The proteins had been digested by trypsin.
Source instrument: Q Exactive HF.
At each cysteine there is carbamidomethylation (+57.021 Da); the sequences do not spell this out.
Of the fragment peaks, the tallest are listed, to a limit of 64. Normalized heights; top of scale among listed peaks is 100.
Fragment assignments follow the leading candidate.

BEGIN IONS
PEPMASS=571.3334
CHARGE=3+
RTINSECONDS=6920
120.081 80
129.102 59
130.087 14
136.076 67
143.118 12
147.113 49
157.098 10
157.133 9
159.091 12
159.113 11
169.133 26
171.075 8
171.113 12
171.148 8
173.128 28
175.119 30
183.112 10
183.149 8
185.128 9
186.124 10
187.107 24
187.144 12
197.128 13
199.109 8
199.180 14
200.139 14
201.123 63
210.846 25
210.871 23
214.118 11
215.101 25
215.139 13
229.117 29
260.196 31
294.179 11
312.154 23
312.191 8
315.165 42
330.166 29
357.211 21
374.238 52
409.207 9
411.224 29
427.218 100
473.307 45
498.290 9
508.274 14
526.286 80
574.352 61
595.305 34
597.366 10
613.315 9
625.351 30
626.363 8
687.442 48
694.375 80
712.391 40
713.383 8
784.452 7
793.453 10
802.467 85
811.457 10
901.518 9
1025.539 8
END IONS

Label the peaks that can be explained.
147.113 y(1) +K, 260.196 y(2) +L, 374.238 y(3) +N, 473.307 y(4) +V, 574.352 y(5) +T, 687.442 y(6) +L, 802.467 y(7) +D, 901.518 y(8) +V, 197.128 b(2) +VP, 526.286 b(5) +TLD, 625.351 b(6) +V, 712.391 b(7) +S, 811.457 b(8) +V, 1025.539 b(10) +VD, 129.102 y(1)-H2O, 130.087 y(1)-NH3, 357.211 y(3)-NH3, 784.452 y(7)-H2O, 508.274 b(5)-H2O, 694.375 b(7)-H2O, 793.453 b(8)-H2O, 169.133 a(2), 498.290 a(5), 159.113 int VS-CO, 171.113 int PT-CO, 173.128 int TV-CO, 183.112 int TV-H2O, 186.124 int VN-CO, 187.107 int VS, 187.144 int TL-CO, 199.109 int PT, 201.123 int TV, 214.118 int VN, 215.101 int DV, 215.139 int TL, 229.117 int LD, 294.179 int PTL-H2O, 312.154 int TLD-H2O, 312.191 int PTL, 315.165 int TVN, 330.166 int TLD, 427.218 int PTLD, 613.315 int PTLDVS

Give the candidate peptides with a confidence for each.
- VPTLDVSVVDLTVNLK - 0.99